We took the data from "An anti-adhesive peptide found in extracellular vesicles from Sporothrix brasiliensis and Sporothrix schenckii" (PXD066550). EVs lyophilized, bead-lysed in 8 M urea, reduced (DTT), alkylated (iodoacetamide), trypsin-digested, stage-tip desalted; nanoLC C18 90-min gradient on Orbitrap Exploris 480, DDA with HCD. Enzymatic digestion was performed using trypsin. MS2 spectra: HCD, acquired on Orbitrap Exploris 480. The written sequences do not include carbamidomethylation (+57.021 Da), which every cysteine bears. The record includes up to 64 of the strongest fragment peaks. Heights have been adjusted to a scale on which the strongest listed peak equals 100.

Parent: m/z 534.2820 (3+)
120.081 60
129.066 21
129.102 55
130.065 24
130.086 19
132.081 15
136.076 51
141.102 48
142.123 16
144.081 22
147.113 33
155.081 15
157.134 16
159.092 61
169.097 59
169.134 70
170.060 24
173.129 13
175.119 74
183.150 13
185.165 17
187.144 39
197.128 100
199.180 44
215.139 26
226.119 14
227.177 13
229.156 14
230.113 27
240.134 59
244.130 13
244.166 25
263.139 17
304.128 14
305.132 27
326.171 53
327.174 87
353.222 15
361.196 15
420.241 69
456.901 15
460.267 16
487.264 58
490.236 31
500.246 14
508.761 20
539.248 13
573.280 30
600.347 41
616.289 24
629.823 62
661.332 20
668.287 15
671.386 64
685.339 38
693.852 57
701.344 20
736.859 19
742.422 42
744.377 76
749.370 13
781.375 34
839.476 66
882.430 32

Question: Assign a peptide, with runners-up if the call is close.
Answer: ITQLEQELADERR (99%)

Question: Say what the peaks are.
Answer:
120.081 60 ?
129.066 21 ?
129.102 55 ?
130.065 24 ?
130.086 19 ?
132.081 15 ?
136.076 51 ?
141.102 48 ?
142.123 16 ?
144.081 22 ?
147.113 33 ?
155.081 15 ?
157.134 16 ?
159.092 61 ?
169.097 59 ?
169.134 70 ?
170.060 24 ?
173.129 13 ?
175.119 74 y1
183.150 13 ?
185.165 17 ?
187.144 39 a2
197.128 100 b2-H2O
199.180 44 ?
215.139 26 b2
226.119 14 ?
227.177 13 ?
229.156 14 ?
230.113 27 ?
240.134 59 ?
244.130 13 ?
244.166 25 ?
263.139 17 ?
304.128 14 ?
305.132 27 ?
326.171 53 b3-NH3
327.174 87 ?
353.222 15 ?
361.196 15 ?
420.241 69 ?
456.901 15 ?
460.267 16 y3
487.264 58 ?
490.236 31 ?
500.246 14 y8-NH3^2
508.761 20 y8^2
539.248 13 ?
573.280 30 y9^2
600.347 41 ?
616.289 24 ?
629.823 62 y10^2
661.332 20 ?
668.287 15 ?
671.386 64 ?
685.339 38 y11-NH3^2
693.852 57 y11^2
701.344 20 ?
736.859 19 ?
742.422 42 ?
744.377 76 y12^2
749.370 13 ?
781.375 34 ?
839.476 66 ?
882.430 32 ?

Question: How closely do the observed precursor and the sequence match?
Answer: The deviation from the calculated m/z of 534.2812 is +1.6 ppm.

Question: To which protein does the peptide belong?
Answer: Protein CASP (SEUCBS140593_001479, A0ABP0AYJ0, Sporothrix eucalyptigena), residues 547 to 559.